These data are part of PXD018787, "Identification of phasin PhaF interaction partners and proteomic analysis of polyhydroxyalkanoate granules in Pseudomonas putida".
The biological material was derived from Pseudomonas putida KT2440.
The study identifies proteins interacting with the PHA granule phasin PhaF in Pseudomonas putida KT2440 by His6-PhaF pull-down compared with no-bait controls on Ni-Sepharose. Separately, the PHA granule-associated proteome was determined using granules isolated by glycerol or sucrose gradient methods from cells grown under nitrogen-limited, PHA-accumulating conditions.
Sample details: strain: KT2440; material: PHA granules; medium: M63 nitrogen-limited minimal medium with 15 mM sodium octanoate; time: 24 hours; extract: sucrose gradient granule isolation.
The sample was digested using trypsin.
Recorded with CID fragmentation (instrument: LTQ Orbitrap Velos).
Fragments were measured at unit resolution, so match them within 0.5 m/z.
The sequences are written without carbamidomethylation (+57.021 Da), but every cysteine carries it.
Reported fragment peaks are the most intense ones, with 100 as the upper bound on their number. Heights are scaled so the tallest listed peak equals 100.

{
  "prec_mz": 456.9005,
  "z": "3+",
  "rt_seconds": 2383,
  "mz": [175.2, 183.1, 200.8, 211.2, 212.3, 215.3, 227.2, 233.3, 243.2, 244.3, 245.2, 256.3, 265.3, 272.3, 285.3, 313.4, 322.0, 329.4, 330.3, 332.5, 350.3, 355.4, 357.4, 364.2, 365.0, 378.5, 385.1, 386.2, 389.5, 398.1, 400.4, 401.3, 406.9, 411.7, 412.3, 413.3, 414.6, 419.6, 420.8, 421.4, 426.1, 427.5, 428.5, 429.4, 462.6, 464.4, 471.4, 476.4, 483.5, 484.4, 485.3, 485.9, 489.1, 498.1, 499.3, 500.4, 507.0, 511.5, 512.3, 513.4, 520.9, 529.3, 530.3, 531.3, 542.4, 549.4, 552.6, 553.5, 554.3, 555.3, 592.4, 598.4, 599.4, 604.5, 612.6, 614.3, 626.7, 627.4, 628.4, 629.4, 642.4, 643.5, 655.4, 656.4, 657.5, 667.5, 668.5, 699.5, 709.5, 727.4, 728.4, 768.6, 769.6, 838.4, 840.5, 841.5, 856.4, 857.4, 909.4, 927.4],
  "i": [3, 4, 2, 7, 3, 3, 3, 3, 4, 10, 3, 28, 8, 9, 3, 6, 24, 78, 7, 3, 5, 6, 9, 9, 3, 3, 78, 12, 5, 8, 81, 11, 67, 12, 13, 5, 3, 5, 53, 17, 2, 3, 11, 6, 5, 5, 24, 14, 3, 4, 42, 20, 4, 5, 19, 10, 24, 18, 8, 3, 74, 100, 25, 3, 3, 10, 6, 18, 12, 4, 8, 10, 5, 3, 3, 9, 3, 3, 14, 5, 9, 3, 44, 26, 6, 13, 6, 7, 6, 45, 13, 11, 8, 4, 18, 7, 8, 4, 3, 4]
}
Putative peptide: DM(ox)HITLIEAGPR (99%)
Monoisotopic mass: 1367.6867 Da
Error: -5.2 ppm
Backbone bonds with an ion: 8 of 11
Residues the ladder does not order: D1-I4
Ions assigned: {"y1": 175.2, "y2": 272.3, "y6(2+)": 322.0, "y3": 329.4, "y4": 400.4, "y4 iso1": 401.3, "b7(2+)": 420.8, "b8-H2O(2+) or y9-H2O(2+)": 476.4, "b8(2+) or y9(2+)": 485.3, "b9(2+)": 520.9, "y5": 529.3, "y5 iso1": 530.3, "b10(2+)": 549.4, "b5": 614.3, "y6": 642.4, "y6 iso1": 643.5, "b6": 727.4, "b6 iso1": 728.4, "b7": 840.5, "b7 iso1": 841.5, "y8": 856.4, "y8 iso1": 857.4}